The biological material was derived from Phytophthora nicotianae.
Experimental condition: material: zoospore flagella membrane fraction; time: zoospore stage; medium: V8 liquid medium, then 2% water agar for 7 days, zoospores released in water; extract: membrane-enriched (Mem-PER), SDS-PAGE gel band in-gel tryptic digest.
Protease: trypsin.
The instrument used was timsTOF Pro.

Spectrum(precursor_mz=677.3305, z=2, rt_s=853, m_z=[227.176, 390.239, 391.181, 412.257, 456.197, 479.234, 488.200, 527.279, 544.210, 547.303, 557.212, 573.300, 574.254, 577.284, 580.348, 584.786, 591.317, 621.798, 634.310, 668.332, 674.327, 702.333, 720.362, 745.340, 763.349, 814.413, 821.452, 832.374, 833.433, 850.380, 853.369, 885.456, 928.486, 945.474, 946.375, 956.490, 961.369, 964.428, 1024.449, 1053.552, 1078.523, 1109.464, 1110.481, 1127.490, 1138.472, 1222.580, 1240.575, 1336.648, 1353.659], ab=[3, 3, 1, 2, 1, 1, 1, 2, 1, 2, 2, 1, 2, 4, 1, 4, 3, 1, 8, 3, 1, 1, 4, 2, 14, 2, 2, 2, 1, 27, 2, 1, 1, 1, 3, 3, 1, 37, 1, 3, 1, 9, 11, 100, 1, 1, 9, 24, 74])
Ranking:
1. LIYNSQ[+0.9840]GSVDEK (99%)
Mods: deamidation on Q6
Formula: C58H92N14O23
Calculated mass: 1352.6460 Da
Share of listed intensity explained: 80%
Cleavages seen: 9 of 11
Precursor neutral mass: 1352.646 Da
Order not shown by the fragments: S8-V9, E11-K12
Peak assignments:
- b2, 227.176
- b3, 390.239
- y3, 391.181
- b5-H2O, 573.300
- y5, 577.284
- b5, 591.317
- y6, 634.310
- parent-H2O++, 668.332
- b6, 720.362
- y7-H2O, 745.340
- y7, 763.349
- y8-H2O, 832.374
- y8, 850.380
- b9-H2O, 945.474
- y9, 964.428
- b10, 1078.523
- y10-H2O, 1109.464
- y10, 1127.490
- y11-H2O, 1222.580
- y11, 1240.575
- parent, 1353.659